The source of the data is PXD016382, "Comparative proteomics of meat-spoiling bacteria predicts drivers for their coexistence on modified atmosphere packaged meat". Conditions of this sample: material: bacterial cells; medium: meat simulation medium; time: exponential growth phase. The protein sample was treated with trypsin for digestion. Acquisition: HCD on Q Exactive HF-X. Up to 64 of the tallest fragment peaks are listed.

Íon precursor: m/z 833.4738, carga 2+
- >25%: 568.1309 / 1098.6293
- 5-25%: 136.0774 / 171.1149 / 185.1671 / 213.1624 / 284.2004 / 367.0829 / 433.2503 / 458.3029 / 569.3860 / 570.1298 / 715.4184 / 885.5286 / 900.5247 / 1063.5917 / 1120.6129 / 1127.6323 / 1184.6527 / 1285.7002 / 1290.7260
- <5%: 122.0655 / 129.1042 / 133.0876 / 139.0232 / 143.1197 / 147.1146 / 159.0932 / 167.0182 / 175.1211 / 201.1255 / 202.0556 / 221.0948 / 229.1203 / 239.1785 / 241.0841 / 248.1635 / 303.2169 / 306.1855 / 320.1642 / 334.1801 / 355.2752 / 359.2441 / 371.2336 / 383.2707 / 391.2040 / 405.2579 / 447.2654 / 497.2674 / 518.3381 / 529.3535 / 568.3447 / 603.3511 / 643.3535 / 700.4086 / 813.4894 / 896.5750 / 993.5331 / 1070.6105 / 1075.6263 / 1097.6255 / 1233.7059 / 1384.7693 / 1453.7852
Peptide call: IVYGIGYSLNQPITK
Confidence: 99%
Formula: C78H124N18O22 | Monoisotopic mass: 1664.9138 Da | Explained intensity: 28% | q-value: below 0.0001 | Order not shown by the fragments: I1-V2, N10-Q11, P12-I13
Assignments:
ion	m/z
y(1)-18	129.1042
immonium Y	136.0774
y(1)	147.1146
a(2)	185.1671
b(2)	213.1624
y(2)	248.1635
VYG internal	320.1642
YGI internal	334.1801
YGIG internal	391.2040
a(4)	405.2579
b(4)	433.2503
y(4)	458.3029
y(6)	700.4086
y(7)	813.4894
y(8)	900.5247
y(9)	1063.5917
y(10)	1120.6129
y(11)	1233.7059
y(12)	1290.7260
y(13)	1453.7852